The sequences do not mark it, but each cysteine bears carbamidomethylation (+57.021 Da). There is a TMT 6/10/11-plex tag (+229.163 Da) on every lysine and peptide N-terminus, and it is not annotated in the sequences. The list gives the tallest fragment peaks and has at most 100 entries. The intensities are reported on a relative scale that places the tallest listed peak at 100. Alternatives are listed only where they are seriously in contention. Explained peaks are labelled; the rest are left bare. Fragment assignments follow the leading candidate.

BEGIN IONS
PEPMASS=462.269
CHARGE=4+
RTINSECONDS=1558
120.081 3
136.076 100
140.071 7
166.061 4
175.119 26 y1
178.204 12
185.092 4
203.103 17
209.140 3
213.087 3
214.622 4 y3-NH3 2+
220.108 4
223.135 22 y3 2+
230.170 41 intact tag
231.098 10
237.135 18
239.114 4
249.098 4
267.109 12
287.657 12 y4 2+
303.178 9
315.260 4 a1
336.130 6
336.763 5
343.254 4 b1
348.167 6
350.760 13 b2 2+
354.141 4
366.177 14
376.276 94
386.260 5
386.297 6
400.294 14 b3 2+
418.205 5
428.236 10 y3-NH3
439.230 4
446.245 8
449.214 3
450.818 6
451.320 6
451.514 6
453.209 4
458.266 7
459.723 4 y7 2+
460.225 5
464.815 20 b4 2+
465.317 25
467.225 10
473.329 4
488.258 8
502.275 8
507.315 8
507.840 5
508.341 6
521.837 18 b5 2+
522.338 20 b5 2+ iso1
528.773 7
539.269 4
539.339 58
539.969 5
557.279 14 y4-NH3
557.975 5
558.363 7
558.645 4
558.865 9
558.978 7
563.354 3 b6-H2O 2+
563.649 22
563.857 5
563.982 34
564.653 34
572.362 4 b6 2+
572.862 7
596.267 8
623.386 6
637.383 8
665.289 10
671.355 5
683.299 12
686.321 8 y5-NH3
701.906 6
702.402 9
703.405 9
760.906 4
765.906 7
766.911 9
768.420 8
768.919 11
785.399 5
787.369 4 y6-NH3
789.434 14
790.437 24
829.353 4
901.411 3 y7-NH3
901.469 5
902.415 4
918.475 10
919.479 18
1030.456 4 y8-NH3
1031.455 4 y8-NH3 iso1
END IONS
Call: IKVENTEENRR [99%]
Mods: only the fixed ones | Elemental formula: C72[13C]8H138N22[15N]2O25 | Monoisotopic mass: 1845.0474 Da | Backbone bonds with an ion: 9 of 10 | Species: Mus musculus | Observed mass: 1845.047 Da

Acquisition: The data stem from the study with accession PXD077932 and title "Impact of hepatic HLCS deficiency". This sample is of Mus musculus origin. Sample details: run type: fraction series; material: liver; genotype: Hlcs floxed; time: 24 h fasted; tmt mix: eGFP-injected control and iCre-injected Hlcs liver knockout; fraction: 6. Proteins were proteolysed with trypsin. Instrument: Orbitrap Fusion Lumos (fragmentation by HCD).